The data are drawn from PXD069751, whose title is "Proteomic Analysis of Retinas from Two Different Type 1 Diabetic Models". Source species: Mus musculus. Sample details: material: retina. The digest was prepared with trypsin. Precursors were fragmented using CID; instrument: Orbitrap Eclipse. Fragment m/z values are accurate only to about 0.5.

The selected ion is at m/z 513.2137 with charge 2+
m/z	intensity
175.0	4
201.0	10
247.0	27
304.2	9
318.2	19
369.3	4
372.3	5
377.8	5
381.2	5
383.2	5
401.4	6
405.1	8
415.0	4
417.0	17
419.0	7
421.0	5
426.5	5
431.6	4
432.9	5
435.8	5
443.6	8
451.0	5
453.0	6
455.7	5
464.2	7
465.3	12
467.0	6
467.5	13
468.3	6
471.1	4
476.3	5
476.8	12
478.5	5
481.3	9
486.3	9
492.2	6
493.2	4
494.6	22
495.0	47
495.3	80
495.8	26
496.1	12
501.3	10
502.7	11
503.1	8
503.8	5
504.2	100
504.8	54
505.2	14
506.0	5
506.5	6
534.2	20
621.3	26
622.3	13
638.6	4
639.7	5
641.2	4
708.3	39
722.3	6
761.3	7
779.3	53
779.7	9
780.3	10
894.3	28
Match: MDASSTEER (almost certain, 99%)
Calculated mass: 1024.4131 Da
Intensity explained: 40%
Bonds covered: 7 of 8
Protein match: Secretagogin (Scgn, Q91WD9)
Taxon: Mus musculus
Measured neutral mass: 1024.413 Da
Peak annotations:
175.0	y1 +R
304.2	y2 +E
534.2	y4 +TE
621.3	y5 +S
708.3	y6 +S
779.3	y7 +A
894.3	y8 +D
247.0	b2 +MD
318.2	b3 +A
405.1	b4 +S
492.2	b5 +S
722.3	b7 +TE
761.3	y7-H2O
504.2	precursor-H2O 2+
622.3	y5 isotope